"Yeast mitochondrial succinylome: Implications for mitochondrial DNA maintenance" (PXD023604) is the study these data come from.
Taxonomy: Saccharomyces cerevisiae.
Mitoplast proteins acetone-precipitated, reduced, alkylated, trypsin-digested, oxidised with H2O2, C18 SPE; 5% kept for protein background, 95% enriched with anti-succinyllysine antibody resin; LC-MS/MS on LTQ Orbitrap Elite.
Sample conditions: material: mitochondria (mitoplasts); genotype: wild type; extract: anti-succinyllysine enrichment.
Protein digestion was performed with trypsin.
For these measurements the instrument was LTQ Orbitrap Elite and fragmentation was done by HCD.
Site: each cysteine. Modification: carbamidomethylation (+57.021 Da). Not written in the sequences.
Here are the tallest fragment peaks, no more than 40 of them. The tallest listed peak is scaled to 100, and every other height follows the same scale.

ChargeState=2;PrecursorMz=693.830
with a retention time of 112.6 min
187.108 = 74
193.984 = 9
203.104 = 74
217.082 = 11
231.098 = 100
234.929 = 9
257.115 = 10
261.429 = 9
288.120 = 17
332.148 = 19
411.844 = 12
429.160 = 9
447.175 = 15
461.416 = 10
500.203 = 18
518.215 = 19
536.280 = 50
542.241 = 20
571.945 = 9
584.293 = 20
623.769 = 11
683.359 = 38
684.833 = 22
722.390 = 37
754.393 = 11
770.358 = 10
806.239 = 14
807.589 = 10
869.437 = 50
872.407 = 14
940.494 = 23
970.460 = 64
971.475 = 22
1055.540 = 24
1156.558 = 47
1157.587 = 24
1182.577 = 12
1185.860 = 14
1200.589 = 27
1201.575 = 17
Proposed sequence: TETDAFGEIHVPA (near certain, 99%)
Mods: none; Explained intensity: 58%; Cleavages seen: 6 of 12; Protein match: Fumarate hydratase, mitochondrial (FUM1, P08417); Protein's organism: Saccharomyces cerevisiae; Measured neutral mass: 1385.645 Da; Order not fixed by the main ion series: T1-E2, G7-V11, P12-A13
Explained peaks:
  187.11 y2
  203.10 a2
  217.08 internal-TD
  231.10 b2
  288.12 internal-TDA
  332.15 b3
  429.16 b4-H2O
  447.18 b4
  500.20 b5-H2O
  518.22 b5
  542.24 b10-H2O++
  684.83 precursor-H2O++
  722.39 y7
  869.44 y8
  940.49 y9
  1055.54 y10
  1156.56 y11